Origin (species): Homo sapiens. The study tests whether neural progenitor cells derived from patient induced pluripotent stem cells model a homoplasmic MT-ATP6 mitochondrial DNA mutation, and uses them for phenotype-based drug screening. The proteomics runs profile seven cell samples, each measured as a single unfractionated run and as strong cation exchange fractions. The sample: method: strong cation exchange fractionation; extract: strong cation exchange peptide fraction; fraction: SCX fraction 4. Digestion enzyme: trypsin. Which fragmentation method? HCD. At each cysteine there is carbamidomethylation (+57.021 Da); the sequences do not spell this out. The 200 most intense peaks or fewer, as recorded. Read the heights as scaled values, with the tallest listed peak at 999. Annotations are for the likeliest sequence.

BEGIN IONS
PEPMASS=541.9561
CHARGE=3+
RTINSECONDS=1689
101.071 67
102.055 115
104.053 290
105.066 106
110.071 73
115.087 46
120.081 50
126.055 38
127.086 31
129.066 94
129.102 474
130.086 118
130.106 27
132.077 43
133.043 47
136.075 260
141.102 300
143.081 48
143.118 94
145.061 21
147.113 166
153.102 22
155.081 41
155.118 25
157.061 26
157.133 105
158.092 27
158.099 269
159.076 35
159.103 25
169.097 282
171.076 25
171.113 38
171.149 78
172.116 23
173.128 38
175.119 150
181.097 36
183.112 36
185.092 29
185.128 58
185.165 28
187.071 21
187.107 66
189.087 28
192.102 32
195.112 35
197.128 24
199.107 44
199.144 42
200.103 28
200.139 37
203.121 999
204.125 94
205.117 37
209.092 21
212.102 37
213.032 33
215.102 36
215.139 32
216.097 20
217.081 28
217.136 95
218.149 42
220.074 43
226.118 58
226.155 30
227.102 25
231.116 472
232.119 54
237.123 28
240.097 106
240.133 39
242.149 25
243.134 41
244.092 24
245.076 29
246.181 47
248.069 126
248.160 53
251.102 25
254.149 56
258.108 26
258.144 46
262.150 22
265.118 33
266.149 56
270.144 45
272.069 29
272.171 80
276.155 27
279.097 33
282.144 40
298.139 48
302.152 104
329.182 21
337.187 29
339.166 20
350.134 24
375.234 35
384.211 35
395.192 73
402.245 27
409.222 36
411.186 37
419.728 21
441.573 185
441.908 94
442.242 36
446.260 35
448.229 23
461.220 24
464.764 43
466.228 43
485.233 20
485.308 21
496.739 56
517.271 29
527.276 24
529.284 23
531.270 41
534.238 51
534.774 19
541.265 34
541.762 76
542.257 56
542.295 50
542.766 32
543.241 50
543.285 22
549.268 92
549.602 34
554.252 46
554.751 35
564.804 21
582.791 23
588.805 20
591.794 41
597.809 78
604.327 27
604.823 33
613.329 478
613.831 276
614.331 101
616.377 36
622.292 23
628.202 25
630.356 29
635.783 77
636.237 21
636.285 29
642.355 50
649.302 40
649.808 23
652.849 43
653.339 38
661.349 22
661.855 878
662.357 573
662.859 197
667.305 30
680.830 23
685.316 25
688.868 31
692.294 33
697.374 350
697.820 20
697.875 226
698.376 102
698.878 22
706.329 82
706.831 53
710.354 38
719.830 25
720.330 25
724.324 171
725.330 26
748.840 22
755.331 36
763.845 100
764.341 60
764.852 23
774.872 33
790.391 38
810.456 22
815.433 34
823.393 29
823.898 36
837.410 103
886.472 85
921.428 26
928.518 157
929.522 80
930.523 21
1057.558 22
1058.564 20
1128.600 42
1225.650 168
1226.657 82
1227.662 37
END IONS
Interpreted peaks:
  203.12 a2
  661.86 y12++
  662.36 y12++ isotope
  613.33 y11++
  129.10 y1-H2O
  231.12 b2
  697.37 y13++
  141.10 internal AP-CO
  104.05 imm(M)
  169.10 internal AP
  613.83 y11++ isotope
  697.88 y13++ isotope
  662.86 y12++ 2nd isotope
  441.57 y12+++
  1225.65 y11
  147.11 y1
  928.52 y8
  130.09 y1-NH3
  102.06 imm(E)
  302.15 b3
  698.38 y13++ 2nd isotope
  614.33 y11++ 2nd isotope
  204.13 a2 isotope
  441.91 y12+++ isotope
  143.12 internal VA-CO
  1226.66 y11 isotope
  929.52 y8 isotope
  395.19 internal PPAE
  101.07 imm(Q)
  226.12 internal QP
  266.15 internal APP
  232.12 b2 isotope
  248.16 y2
  298.14 internal PAE
  199.11 internal PT
  464.76 y8++
  652.85 y12-H2O++
  1128.60 y10
  653.34 y12-NH3++
  171.11 internal VA
  1227.66 y11 2nd isotope
  442.24 y12+++ 2nd isotope
  181.10 internal PT-H2O
  195.11 internal PP
  446.26 y4
  604.82 y11-H2O++ isotope
  337.19 internal APPA
  604.33 y11-H2O++
  130.11 y1-H2O isotope
  227.10 internal EP
  529.28 y9++
  698.88 y13++ 3rd isotope
  1057.56 y9
  930.52 y8 2nd isotope
  564.80 y10++
  209.09 internal EP-H2O
  1058.56 y9 isotope
Hits: {"MVAPPAEPTRQPTTK": "secure"}
Molecular formula: C70H118N20O22S
Calculated monoisotopic mass: 1622.8450 Da
Backbone bonds with an ion: 9 of 14
Source protein: LIM domain-binding protein 2 (LDB2, O43679)
Organism: Homo sapiens
Neutral mass: 1622.846 Da
Residues whose order the peaks leave open: M1-V2, P8-Q11, P12-T13